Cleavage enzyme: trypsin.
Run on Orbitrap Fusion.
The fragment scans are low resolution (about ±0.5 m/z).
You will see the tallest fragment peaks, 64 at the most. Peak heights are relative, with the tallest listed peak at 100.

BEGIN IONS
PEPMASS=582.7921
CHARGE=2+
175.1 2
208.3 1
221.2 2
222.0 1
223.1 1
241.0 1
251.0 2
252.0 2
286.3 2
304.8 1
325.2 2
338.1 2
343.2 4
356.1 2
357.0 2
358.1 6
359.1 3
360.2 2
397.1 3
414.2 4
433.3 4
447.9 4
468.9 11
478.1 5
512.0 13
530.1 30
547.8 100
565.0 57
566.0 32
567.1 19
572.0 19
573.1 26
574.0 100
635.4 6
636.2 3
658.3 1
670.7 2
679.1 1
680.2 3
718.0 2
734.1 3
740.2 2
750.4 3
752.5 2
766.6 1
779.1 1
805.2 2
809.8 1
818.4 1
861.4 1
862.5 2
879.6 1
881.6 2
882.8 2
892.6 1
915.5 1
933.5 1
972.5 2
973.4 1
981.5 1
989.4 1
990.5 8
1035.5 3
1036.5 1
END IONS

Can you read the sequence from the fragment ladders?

The neutral mass calculated from the precursor m/z 582.7921 and charge 2+ is 1163.570 Da.

For the y series, read from the C-terminus and start from water plus a proton (19.018):
y1 175.1: +156.1 = R
y ion 635.4: +460.3 = unidentified residues
y ion 750.4: +115.0 = D
y ion 1035.5: +285.1 = possibly E + R, or V + W (order not shown)
Intact peptide (MH+) less the final y ion: 129.1 = E

Reading the b ions from the N-terminus, with a proton (1.007) as the start:
b2 286.3: +285.3 = possibly E + R, or V + W (order not shown)
b4 530.1: +243.8 = possibly D + E, or F + P, or L/I + M, or M(+15.99) + P (order not shown)
b ion 990.5: +460.4 = unidentified residues
Step from the last b ion to MH+ less water: 156.1 = R

Across the two ladders, b 286.3 to the complement of y 1035.5: 156.2 = R
Across the two ladders, b 286.3 to the complement of y 750.4: 128.9 = E

Result: ERED<460.4>R, incomplete where a mass is shown.

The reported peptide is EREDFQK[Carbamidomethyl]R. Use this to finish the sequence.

460.4 Da is FQK[Carbamidomethyl], whose residues add up to 460.243.
The whole peptide comes to 1163.568 Da, against 1163.570 measured.

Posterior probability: 0.90
Peak assignments: y1 175.1 | b2 286.3 | y2-17 343.2 | b3-18 397.1 | b4 530.1 | p-18(2+) 574.0 | y4 635.4 | y4 M+1 636.2 | y5 750.4 | y6-17 862.5 | b7-18 972.5 | b7 990.5 | y7 1035.5 | y7 M+1 1036.5